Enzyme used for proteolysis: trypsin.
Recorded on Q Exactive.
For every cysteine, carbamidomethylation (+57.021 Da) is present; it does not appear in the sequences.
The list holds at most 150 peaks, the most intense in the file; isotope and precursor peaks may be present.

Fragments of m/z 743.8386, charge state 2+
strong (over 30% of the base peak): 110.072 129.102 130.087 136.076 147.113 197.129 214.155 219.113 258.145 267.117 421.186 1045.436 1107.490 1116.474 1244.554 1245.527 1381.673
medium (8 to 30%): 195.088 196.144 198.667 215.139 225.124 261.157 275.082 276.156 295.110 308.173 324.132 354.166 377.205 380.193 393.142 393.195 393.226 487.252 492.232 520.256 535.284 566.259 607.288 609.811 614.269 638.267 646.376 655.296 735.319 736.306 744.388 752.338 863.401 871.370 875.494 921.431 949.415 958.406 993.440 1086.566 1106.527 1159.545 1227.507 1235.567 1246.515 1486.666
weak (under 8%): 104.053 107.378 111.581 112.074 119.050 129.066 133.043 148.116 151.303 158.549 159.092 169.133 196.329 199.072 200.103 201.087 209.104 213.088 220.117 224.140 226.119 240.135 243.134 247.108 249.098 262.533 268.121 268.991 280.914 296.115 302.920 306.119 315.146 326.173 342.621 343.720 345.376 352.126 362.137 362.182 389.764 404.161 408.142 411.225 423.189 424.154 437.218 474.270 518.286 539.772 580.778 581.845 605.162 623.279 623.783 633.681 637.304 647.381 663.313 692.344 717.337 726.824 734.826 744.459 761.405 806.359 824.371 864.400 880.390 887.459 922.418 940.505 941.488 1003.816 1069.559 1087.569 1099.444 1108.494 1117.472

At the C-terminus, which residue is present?
K = lysine.

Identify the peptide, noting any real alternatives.
- IEHGEWQSVCNK [90%]

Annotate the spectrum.
110.072 -> imm H | 129.102 -> y1-H2O+ | 130.087 -> y1-NH3+ | 133.043 -> imm C(cam) | 147.113 -> y1+ | 148.116 -> y1+ isotope | 159.092 -> imm W | 215.139 -> a2+ | 225.124 -> b2-H2O+ | 243.134 -> b2+ | 261.157 -> y2+ | 306.119 -> internal-EHG-H2O | 324.132 -> internal-EHG | 362.182 -> b3-H2O+ | 380.193 -> b3+ | 404.161 -> y3-NH3+ | 421.186 -> y3+ | 437.218 -> b4+ | 520.256 -> y4+ | 566.259 -> b5+ | 607.288 -> y5+ | 614.269 -> y10-NH3++ | 717.337 -> y6-H2O+ | 735.319 -> precursor-NH3++ | 752.338 -> b6+ | 880.390 -> b7+ | 921.431 -> y7+ | 949.415 -> b8-H2O+ | 1107.490 -> y9+ | 1108.494 -> y9+ isotope | 1227.507 -> y10-NH3+ | 1244.554 -> y10+

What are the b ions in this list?
b2, b3, b4, b5, b6 and b7.

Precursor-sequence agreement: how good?
Error in ppm: -3.0 (calculated m/z 743.8408).